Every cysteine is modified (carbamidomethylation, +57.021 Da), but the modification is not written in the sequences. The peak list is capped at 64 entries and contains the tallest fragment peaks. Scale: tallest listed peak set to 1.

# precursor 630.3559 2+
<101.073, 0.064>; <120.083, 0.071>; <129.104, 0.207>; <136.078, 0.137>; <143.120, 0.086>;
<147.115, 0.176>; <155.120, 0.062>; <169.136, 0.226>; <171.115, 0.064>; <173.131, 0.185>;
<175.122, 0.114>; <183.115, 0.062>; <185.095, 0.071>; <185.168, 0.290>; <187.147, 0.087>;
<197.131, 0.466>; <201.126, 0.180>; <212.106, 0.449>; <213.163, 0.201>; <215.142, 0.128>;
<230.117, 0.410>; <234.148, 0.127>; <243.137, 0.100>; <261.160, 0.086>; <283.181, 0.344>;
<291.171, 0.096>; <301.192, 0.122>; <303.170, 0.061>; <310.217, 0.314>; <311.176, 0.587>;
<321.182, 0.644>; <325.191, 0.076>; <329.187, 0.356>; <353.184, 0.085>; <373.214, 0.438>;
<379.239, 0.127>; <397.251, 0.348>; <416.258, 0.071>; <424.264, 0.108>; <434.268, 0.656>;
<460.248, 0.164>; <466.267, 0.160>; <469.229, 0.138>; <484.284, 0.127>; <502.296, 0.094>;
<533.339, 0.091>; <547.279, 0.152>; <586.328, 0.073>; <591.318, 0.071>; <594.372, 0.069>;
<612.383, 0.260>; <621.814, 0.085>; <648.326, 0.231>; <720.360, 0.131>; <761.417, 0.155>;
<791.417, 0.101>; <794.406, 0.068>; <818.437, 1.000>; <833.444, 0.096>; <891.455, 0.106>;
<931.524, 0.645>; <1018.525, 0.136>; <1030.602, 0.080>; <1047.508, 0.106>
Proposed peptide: GATVIGLTSSPEK
Confidence: very strong, 99%
Mods: none
Formula: C54H94N14O20
Error: +16.2 ppm
Intensity explained: 60%
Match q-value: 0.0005
Neutral mass: 1258.697 Da
Order taken from the database: G1-T3, P11-E12
Annotated peaks: 101.073 (a2), 129.104 (y1-H2O), 143.120 (internal IG-CO), 147.115 (y1), 171.115 (internal IG), 173.131 (internal TV-CO), 183.115 (internal TV-H2O), 185.095 (internal SP), 185.168 (internal VI-CO), 187.147 (internal LT-CO), 197.131 (internal LT-H2O), 201.126 (internal TV), 212.106 (b3-H2O), 213.163 (internal VI), 215.142 (internal LT), 230.117 (b3), 301.192 (a4), 311.176 (b4-H2O), 329.187 (b4), 373.214 (y3), 424.264 (b5-H2O), 460.248 (y4), 466.267 (y9²⁺), 547.279 (y5), 594.372 (b7-H2O), 612.383 (b7), 648.326 (y6), 761.417 (y7), 818.437 (y8), 931.524 (y9), 1030.602 (y10)

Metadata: Experimental condition: material: bacterial cells; medium: meat simulation medium; time: exponential growth phase. The enzyme used for digestion was trypsin. Mass spectrometer Q Exactive HF-X, fragmentation HCD.